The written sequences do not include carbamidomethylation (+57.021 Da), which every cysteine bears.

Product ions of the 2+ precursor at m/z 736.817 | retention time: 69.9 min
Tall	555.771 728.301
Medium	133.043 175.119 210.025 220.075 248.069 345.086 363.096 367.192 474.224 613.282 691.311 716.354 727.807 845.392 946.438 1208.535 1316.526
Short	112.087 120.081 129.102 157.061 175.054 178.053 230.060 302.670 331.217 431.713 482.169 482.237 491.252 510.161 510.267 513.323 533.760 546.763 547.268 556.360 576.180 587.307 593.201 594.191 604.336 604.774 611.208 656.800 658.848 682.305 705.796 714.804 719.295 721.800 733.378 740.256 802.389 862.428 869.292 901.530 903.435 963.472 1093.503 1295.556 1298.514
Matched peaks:
immonium R-NH3 112.087
immonium F 120.081
a1 133.043
y1 175.119
a2 220.075
b2-H2O 230.060
b2 248.069
y2 331.217
b3-H2O 345.086
b3 363.096
y5++ 367.192
y6++ 431.713
y3-NH3 474.224
a4 482.169
y7++ 482.237
y3 491.252
b4 510.161
y8-H2O++ 546.763
y8++ 555.771
y4-NH3 587.307
b5-H2O 593.201
y4 604.336
y9-NH3++ 604.774
b5 611.208
y9++ 613.282
y10++ 656.800
y5-NH3 716.354
precursor-H2O++ 727.807
precursor-NH3++ 728.301
y5 733.378
b6 740.256
y6-NH3 845.392
y6 862.428
b7 869.292
y7-NH3 946.438
y7 963.472
y8-NH3 1093.503
y9-NH3 1208.535
y10-NH3 1295.556
b10 1298.514
Top candidate: CSDFTEEICRR
Confidence: confident, 99%
PTMs: only the fixed ones
Chemical formula: C58H93N19O22S2
Monoisotopic mass: 1471.6184 Da
Cleavages seen: 10 of 10
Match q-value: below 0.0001
Neutral mass: 1471.619 Da

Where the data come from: The study's record names Homo sapiens and Mus musculus. The protease here was trypsin. The spectra were recorded on Q Exactive.